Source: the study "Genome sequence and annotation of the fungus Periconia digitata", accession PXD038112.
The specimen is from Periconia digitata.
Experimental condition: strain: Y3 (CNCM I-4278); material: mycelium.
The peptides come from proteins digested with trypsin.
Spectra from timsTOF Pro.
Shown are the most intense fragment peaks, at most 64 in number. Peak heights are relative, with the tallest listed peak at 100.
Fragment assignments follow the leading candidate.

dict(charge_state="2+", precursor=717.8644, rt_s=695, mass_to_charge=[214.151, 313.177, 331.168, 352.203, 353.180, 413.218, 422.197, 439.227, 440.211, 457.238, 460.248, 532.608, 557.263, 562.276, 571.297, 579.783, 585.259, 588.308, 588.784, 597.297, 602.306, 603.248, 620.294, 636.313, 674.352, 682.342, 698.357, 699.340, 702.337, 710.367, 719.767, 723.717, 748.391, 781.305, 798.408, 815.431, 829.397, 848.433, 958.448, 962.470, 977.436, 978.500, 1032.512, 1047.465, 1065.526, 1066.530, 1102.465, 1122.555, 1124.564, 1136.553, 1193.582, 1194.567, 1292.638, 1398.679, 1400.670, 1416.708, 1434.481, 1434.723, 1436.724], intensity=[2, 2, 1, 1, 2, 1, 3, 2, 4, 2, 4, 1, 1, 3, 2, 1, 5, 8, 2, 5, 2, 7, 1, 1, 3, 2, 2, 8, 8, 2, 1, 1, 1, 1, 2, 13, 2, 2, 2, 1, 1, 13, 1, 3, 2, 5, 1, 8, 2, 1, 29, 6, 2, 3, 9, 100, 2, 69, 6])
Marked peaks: y5+ (460.248), y6+ (588.308), y8+ (815.431), y9+ (978.500), y10+ (1065.526), y11+ (1122.555), y12+ (1193.582), y12++ (597.297), b5+ (457.238), b6+ (620.294), b10+ (1032.512), y7-NH3+ (699.340), y8-NH3+ (798.408), y12-NH3++ (588.784), b4-NH3+ (353.180), b5-H2O+ (439.227), b5-NH3+ (440.211), b7-NH3+ (702.337), b9-NH3+ (958.448), a2+ (214.151), precursor+ (1434.723)
Proposed peptide: QIAGSYVQQGQGAK
How sure: firm
Competing matches: none found
Calculated monoisotopic mass: 1433.7263 Da | Error: -8.4 ppm | Explained intensity: 49% | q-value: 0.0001 | Source protein: Rab GDP dissociation inhibitor (PDIGIT_LOCUS10676, A0A9W4XN06) | Residues: 107-120 | Neutral mass: 1433.714 Da